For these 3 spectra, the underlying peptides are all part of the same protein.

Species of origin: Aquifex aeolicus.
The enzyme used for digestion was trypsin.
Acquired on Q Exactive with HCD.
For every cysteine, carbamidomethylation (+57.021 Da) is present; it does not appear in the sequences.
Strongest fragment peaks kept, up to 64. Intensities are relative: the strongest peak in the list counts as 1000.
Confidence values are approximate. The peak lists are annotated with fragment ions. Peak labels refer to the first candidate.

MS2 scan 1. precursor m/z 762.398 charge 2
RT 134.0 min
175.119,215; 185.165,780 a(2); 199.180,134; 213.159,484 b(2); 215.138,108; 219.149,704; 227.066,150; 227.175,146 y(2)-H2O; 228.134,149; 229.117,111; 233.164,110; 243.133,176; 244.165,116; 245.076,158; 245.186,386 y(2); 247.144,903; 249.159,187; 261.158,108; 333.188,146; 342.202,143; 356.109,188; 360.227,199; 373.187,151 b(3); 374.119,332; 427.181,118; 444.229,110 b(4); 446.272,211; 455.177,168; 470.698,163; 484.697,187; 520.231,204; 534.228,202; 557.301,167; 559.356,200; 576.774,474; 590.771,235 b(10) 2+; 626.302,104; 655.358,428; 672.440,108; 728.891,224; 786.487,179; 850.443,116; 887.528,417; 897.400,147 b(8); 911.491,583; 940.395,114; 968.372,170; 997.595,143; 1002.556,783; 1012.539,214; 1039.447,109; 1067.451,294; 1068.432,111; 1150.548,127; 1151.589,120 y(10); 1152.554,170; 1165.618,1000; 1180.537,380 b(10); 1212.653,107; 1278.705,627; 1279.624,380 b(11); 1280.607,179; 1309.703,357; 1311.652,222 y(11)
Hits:
1) LVCAVCHGPWVLI (confidence 99%)

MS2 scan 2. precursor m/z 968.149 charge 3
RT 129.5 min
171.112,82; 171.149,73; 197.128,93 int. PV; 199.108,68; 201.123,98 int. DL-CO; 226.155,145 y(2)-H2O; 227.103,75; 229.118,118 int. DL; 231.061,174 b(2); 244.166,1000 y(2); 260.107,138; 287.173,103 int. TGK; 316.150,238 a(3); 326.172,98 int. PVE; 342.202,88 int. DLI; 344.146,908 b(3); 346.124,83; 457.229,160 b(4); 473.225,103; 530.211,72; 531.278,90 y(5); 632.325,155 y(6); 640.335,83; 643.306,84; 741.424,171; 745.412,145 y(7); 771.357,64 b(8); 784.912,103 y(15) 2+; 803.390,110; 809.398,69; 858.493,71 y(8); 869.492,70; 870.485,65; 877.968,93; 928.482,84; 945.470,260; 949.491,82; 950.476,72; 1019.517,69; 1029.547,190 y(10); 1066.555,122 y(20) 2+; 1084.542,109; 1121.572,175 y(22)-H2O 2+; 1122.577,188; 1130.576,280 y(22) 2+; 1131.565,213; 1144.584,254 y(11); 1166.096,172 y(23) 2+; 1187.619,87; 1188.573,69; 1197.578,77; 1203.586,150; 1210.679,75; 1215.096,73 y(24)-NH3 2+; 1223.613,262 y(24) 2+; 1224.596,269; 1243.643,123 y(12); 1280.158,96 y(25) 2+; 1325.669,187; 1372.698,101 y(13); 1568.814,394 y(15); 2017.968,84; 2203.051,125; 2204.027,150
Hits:
1) DDLIN[Deamidated]AGANYTGKPVEVDGNLITATDPK (confidence 99%)

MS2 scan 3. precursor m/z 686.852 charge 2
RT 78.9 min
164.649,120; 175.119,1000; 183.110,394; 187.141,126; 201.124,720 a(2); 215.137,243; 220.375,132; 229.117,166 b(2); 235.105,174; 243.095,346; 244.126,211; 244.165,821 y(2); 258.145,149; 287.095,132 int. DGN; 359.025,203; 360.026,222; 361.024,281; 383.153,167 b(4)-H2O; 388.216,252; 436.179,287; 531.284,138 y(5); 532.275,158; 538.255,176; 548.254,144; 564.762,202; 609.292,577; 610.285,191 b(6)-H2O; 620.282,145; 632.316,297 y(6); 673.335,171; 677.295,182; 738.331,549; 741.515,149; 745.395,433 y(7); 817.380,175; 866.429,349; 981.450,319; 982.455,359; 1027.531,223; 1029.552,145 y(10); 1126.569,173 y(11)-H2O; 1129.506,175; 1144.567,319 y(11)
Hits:
1) EVDGNLITATDPK (confidence 99%)

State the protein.
Protease I (pfpI, O66869).

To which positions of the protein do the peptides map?
LVCAVCHGPWVLI (96-108), DDLINAGANYTGKPVEVDGNLITATDPK (126-153), EVDGNLITATDPK (141-153).

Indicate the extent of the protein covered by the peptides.
41 of 167 residues (25%).